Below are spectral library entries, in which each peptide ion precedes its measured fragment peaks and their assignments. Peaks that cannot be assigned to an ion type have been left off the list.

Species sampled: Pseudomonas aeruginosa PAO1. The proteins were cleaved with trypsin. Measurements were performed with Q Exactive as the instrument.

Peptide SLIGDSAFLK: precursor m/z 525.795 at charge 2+
159.078; 1 (int. SA) / 171.113; 3 (int. IG) / 173.128; 100 (a2) / 201.123; 35 (b2) / 219.112; 1 (int. AF) / 233.164; 14 (int. FL-CO) / 242.076; 3 (int. GDS-H2O) / 256.093; 1 (int. DSA-H2O) / 260.088; 2 (int. GDS) / 260.196; 10 (y2)
261.159; 4 (int. FL) / 274.102; 2 (int. DSA) / 286.138; 3 (int. IGD) / 331.124; 6 (int. GDSA) / 332.195; 1 (int. AFL) / 373.170; 7 (int. IGDS) / 407.263; 8 (y3) / 419.227; 2 (int. SAFL) / 421.173; 2 (int. DSAF) / 565.330; 15 (y5)
737.380; 48 (y7) / 850.464; 31 (y8)
Estimated confidence: confident, 99%